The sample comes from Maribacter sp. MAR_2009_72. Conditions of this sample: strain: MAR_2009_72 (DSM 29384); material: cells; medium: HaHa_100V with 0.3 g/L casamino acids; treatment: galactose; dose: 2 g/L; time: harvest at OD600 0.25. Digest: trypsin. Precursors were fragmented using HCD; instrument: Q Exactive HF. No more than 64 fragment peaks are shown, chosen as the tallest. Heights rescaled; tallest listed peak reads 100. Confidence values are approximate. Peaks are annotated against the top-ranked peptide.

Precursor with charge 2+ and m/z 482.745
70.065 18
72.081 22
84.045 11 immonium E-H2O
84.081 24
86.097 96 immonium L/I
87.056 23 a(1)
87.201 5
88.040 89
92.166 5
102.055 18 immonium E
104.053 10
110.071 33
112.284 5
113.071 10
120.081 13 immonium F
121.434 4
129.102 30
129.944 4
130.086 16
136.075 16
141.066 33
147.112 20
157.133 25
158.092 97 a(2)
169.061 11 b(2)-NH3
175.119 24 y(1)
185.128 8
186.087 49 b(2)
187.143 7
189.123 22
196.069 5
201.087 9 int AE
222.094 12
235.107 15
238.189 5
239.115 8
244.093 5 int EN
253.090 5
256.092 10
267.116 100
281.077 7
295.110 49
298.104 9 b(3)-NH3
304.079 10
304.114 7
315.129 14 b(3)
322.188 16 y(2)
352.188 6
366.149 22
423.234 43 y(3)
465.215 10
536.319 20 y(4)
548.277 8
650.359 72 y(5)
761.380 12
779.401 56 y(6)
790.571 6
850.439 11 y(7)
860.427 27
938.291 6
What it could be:
1. NAENLTFR: 0.99
Chemical formula: C41H65N13O14
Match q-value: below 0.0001
Measured neutral mass: 963.475 Da